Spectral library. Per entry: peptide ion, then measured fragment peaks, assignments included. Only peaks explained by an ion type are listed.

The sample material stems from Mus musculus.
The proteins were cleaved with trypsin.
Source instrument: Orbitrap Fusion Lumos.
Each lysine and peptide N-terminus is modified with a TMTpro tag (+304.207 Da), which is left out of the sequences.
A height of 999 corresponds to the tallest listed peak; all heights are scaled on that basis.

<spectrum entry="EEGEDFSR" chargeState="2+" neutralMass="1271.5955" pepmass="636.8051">
<mz>1011.460 983.461 864.388 839.351 821.339 749.361 731.353 721.370 710.309 653.286 620.318 563.297 535.303 524.245 507.220 434.256 431.138 409.218 406.260 391.208 305.214 302.098 262.150 245.124 245.077 235.107 175.118 158.092 120.080 112.087</mz>
<i>76 32 597 203 27 125 20 25 292 23 59 120 31 221 38 148 23 999 28 65 88 38 92 105 21 40 308 91 140 48</i>
<assignment>"b6" "a6" "b5" "y7" "y7-H2O" "b4" "b4-H2O" "a4" "y6" "y5" "b3" "b2" "a2" "y4" "y4-NH3" "b1" "int. EGED" "y3" "a1" "y3-H2O" "tag ion" "int. GED" "y2" "y2-NH3" "int. ED" "int. FS" "y1" "y1-NH3" "F immonium" "R-NH3 immonium"</assignment>
</spectrum>
Match probability: 0.99

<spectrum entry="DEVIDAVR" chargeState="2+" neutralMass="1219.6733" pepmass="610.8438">
<mz>947.499 919.505 876.462 783.433 761.435 672.403 648.351 620.357 573.334 556.307 549.284 521.288 460.251 443.225 420.241 399.225 345.224 328.197 305.214 300.155 286.139 274.187 257.161 229.118 187.071 175.119 171.113 158.092 157.108 112.087</mz>
<i>201 14 538 34 137 138 346 41 36 13 180 19 62 46 130 15 999 39 54 22 15 41 61 70 18 486 32 68 13 26</i>
<assignment>"b6" "a6" "b5" "y7-H2O" "b4" "y6" "b3" "a3" "y5" "y5-NH3" "b2" "a2" "y4" "y4-NH3" "b1" "int. VIDA" "y3" "y3-NH3" "tag ion" "int. IDA" "int. DAV" "y2" "y2-NH3" "int. EV" "int. DA" "y1" "int. AV" "y1-NH3" "y1-H2O" "R-NH3 immonium"</assignment>
</spectrum>
Match probability: 0.99

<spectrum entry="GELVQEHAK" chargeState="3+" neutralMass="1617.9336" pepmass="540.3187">
<mz>1097.591 960.533 831.490 788.458 659.416 604.362 576.367 522.357 491.278 451.320 305.214 110.071</mz>
<i>78 309 240 132 620 868 128 859 415 999 471 652</i>
<assignment>"b7" "b6" "b5" "y4" "y3" "b3" "a3" "y2" "b2" "y1" "tag ion" "H immonium"</assignment>
</spectrum>
Match probability: 0.99

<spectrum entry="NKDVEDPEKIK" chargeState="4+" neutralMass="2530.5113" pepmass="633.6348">
<mz>2081.198 1565.934 1337.818 1309.719 1222.796 1194.698 1065.659 996.701 966.582 772.485 733.936 659.404 564.402 451.318 426.281 419.258 305.213</mz>
<i>23 68 38 946 999 59 78 37 236 34 24 37 94 233 40 30 99</i>
<assignment>"b10" "y8" "y6" "b6" "y5" "b5" "b4" "y3" "b3" "int. PEKI" "y7++" "int. PEK" "y2" "y1" "b2++" "b1" "tag ion"</assignment>
</spectrum>
Match probability: 0.99